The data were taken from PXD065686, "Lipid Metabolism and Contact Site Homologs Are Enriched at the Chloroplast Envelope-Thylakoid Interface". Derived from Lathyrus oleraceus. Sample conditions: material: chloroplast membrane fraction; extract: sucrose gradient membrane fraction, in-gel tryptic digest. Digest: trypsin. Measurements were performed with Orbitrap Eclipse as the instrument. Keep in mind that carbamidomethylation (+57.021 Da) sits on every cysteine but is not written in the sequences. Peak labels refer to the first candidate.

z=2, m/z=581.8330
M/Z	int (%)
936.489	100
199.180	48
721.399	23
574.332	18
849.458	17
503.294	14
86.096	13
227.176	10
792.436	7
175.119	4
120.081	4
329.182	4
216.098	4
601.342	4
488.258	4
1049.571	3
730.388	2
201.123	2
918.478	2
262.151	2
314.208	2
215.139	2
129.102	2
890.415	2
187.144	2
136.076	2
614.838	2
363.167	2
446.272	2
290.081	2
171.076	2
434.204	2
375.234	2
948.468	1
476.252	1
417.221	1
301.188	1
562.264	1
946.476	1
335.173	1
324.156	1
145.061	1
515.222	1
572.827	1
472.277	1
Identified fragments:
175.119 → y1
262.151 → y2
375.234 → y3
446.272 → y4
503.294 → y5
574.332 → y6
721.399 → y7
792.436 → y8
849.458 → y9
936.489 → y10
1049.571 → y11
227.176 → b2
314.208 → b3
918.478 → y10-18
199.180 → a2
572.827 → precursor-18^2
145.061 → int. SG
201.123 → int. IS
216.098 → int. SGA
329.182 → int. ISGA
363.167 → int. SGAF
86.096 → imm L/I
120.081 → imm F
First choice: LISGAFAGAISR
Conf.: confident
Calculated monoisotopic mass: 1161.6506 Da
Mass error: +0.7 ppm
Backbone bonds with an ion: 11 of 11
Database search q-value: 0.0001
Source protein: Adenine nucleotide transporter bt1 (KIW84_060801, A0A9D4W3W1)
Location: 137-148
Neutral mass: 1161.651 Da